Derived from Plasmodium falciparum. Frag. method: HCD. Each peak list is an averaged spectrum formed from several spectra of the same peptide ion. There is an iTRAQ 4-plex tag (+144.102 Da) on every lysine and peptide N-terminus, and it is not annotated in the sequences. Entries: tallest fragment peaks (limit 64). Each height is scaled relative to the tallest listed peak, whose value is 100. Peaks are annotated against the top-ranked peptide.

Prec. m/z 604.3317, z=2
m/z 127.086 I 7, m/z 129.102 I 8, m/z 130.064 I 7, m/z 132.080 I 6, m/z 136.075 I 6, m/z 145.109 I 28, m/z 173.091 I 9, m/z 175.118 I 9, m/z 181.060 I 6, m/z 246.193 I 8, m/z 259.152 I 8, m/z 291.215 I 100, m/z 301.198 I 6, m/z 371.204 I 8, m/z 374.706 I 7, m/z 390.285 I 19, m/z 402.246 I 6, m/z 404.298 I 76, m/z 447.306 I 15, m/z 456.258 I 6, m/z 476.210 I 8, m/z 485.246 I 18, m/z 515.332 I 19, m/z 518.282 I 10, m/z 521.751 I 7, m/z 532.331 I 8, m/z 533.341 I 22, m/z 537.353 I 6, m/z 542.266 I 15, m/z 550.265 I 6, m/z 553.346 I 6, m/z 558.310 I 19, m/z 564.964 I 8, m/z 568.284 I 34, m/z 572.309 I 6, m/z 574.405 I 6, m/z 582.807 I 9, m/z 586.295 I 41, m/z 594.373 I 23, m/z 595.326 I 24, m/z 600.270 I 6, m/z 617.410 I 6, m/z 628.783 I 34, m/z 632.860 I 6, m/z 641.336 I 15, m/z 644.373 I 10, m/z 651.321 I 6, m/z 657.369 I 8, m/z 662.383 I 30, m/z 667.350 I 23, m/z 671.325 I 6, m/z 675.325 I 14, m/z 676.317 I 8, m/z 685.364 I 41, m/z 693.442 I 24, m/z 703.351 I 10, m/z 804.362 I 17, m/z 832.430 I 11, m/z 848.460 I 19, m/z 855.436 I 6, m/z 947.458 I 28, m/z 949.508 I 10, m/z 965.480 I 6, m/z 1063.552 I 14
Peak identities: 291.215 [y1], 404.298 [y2], 533.341 [y3], 662.383 [y4], 848.460 [y5], 949.508 [y6], 259.152 [b1], 675.325 [b4], 804.362 [b5], 515.332 [y3-H2O], 644.373 [y4-H2O], 518.282 [a3], 595.326 [p-H2O^2], 145.109 [tag ion]
Peptide candidates:
- NTWEELK (99%)
Mods: only the fixed ones
Residues the ladder does not order: none